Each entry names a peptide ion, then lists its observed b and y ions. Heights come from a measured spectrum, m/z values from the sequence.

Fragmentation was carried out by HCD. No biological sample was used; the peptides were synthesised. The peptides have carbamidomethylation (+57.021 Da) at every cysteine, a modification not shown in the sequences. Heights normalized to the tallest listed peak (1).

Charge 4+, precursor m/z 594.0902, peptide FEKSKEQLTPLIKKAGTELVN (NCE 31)
<peaks>
133.0608; 1.000 "y1"
546.2902; 0.830 "b9^2"
714.7438; 0.670 "b19^3"
651.3586; 0.420 "b11^2"
677.0491; 0.410 "b18^3"
536.8217; 0.380 "y10^2"
277.1183; 0.350 "b2"
594.8166; 0.340 "b10^2"
492.2453; 0.230 "b4"
1091.5731; 0.220 "b9"
232.1292; 0.180 "y2"
747.7666; 0.150 "b20^3"
495.7664; 0.140 "b8^2"
707.9006; 0.090 "b12^2"
585.3401; 0.080 "y16^3"
699.7474; 0.080 "y19^3"
990.5255; 0.070 "b8"
581.3452; 0.060 "b15^3"
439.2243; 0.050 "b7^2"
620.3402; 0.050 "b5"
634.0349; 0.050 "b17^3"
405.2133; 0.040 "b3"
877.4414; 0.040 "b7"
1015.0701; 0.040 "b18^2"
1071.6121; 0.040 "b19^2"
1072.6361; 0.040 "y10"
628.0385; 0.030 "y17^3"
749.3828; 0.030 "b6"
396.8802; 0.020 "b10^3"
364.5292; 0.010 "b9^3"
375.1951; 0.010 "b6^2"
</peaks>

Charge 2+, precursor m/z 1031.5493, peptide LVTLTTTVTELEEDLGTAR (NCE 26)
<peaks>
1233.5957; 1.000 "y11"
1003.5055; 0.430 "y9"
890.4214; 0.410 "y8"
1332.6642; 0.390 "y12"
1132.5481; 0.290 "y10"
1534.7595; 0.250 "y14"
404.2252; 0.240 "y4"
1433.7118; 0.230 "y13"
314.2074; 0.210 "b3"
761.3788; 0.210 "y7"
528.3392; 0.170 "b5"
1635.8071; 0.160 "y15"
632.3362; 0.140 "y6"
175.1190; 0.090 "y1"
347.2037; 0.090 "y3"
517.3093; 0.090 "y5"
213.1598; 0.070 "b2"
246.1561; 0.060 "y2"
629.3868; 0.060 "b6"
1301.7198; 0.040 "b12"
427.2915; 0.030 "b4"
730.4345; 0.030 "b7"
</peaks>

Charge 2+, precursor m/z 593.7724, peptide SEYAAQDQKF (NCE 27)
<peaks>
217.0819; 1.000 "b2"
970.4629; 0.900 "y8"
736.3624; 0.780 "y6"
807.3995; 0.750 "y7"
380.1452; 0.510 "b3"
485.7351; 0.340 "y8^2"
665.3253; 0.250 "y5"
451.1823; 0.200 "b4"
537.2667; 0.200 "y4"
294.1812; 0.190 "y2"
422.2398; 0.140 "y3"
522.2195; 0.100 "b5"
166.0863; 0.090 "y1"
650.2780; 0.040 "b6"
765.3050; 0.040 "b7"
893.3635; 0.030 "b8"
368.6848; 0.020 "y6^2"
1021.4585; 0.020 "b9"
</peaks>

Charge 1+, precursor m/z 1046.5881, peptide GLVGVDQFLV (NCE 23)
<peaks>
929.5091; 1.000 "b9"
816.4250; 0.910 "b8"
669.3566; 0.260 "b7"
876.4825; 0.200 "y8"
777.4141; 0.150 "y7"
621.3243; 0.140 "y5"
426.2711; 0.110 "b5"
541.2980; 0.070 "b6"
</peaks>

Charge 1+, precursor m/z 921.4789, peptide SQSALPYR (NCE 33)
<peaks>
435.2350; 1.000 "y3"
175.1190; 0.828 "y1"
374.1670; 0.724 "b4"
216.0979; 0.517 "b2"
303.1299; 0.310 "b3"
487.2511; 0.310 "b5"
619.3562; 0.241 "y5"
548.3191; 0.138 "y4"
706.3882; 0.138 "y6"
</peaks>

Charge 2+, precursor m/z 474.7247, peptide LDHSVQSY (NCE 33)
<peaks>
182.0812; 1.000 "y1"
269.1132; 0.450 "y2"
453.2092; 0.240 "b4"
366.1772; 0.220 "b3"
552.2776; 0.170 "b5"
680.3362; 0.160 "b6"
767.3682; 0.080 "b7"
384.1878; 0.020 "b7^2"
229.1183; 0.010 "b2"
496.2402; 0.010 "y4"
</peaks>

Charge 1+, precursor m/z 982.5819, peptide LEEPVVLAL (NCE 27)
<peaks>
667.3661; 1.000 "b6"
780.4502; 0.610 "b7"
568.2977; 0.460 "b5"
611.4127; 0.440 "y6"
851.4873; 0.390 "b8"
372.1765; 0.310 "b3"
243.1339; 0.200 "b2"
469.2293; 0.140 "b4"
415.2915; 0.050 "y4"
740.4553; 0.050 "y7"
203.1390; 0.030 "y2"
316.2231; 0.020 "y3"
</peaks>

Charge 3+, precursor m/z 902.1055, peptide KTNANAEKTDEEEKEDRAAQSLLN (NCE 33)
<peaks>
133.0608; 1.000 "y1"
246.1448; 0.607 "y2"
1230.0858; 0.286 "b22^2"
729.3526; 0.250 "b7"
1173.5438; 0.250 "b21^2"
1130.0278; 0.179 "b20^2"
857.4476; 0.161 "b8"
1065.9985; 0.161 "b19^2"
230.1499; 0.125 "b2"
537.2647; 0.125 "b10^2"
1073.5222; 0.125 "b10"
1116.5643; 0.125 "y10"
415.2299; 0.089 "b4"
529.2729; 0.089 "b5"
666.3073; 0.089 "b12^2"
730.8286; 0.089 "b13^2"
872.4948; 0.089 "y8"
600.3100; 0.071 "b6"
794.8761; 0.071 "b14^2"
859.3974; 0.071 "b15^2"
987.5218; 0.071 "y9"
1286.6279; 0.071 "b23^2"
344.1928; 0.054 "b3"
1030.4800; 0.054 "b18^2"
816.3972; 0.036 "y14^2"
</peaks>

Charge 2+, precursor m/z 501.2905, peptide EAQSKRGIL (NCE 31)
<peaks>
673.4355; 1.000 "y6"
436.7693; 0.940 "y8^2"
435.7432; 0.660 "b8^2"
401.2507; 0.510 "y7^2"
801.4941; 0.460 "y7"
586.4035; 0.260 "y5"
458.3085; 0.230 "y4"
201.0870; 0.180 "b2"
132.1019; 0.170 "y1"
329.1456; 0.140 "b3"
337.2214; 0.120 "y6^2"
379.2012; 0.070 "b7^2"
870.4792; 0.070 "b8"
700.3737; 0.060 "b6"
757.3951; 0.060 "b7"
416.1776; 0.030 "b4"
</peaks>

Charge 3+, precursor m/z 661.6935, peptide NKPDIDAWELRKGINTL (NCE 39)
<peaks>
1229.7001; 1.000 "y10"
1043.6207; 0.971 "y9"
914.5782; 0.886 "y8"
1300.7372; 0.886 "y11"
132.1019; 0.857 "y1"
1415.7642; 0.857 "y12"
233.1496; 0.571 "y2"
801.4941; 0.514 "y7"
243.1452; 0.457 "b2"
645.3930; 0.314 "y6"
870.9676; 0.257 "y15^2"
1528.8481; 0.229 "y13"
1643.8751; 0.200 "y14"
650.8723; 0.171 "y11^2"
764.9277; 0.171 "y13^2"
708.3857; 0.143 "y12^2"
754.3730; 0.086 "b7"
822.4412; 0.086 "y14^2"
347.1925; 0.057 "y3"
455.2249; 0.057 "b4"
</peaks>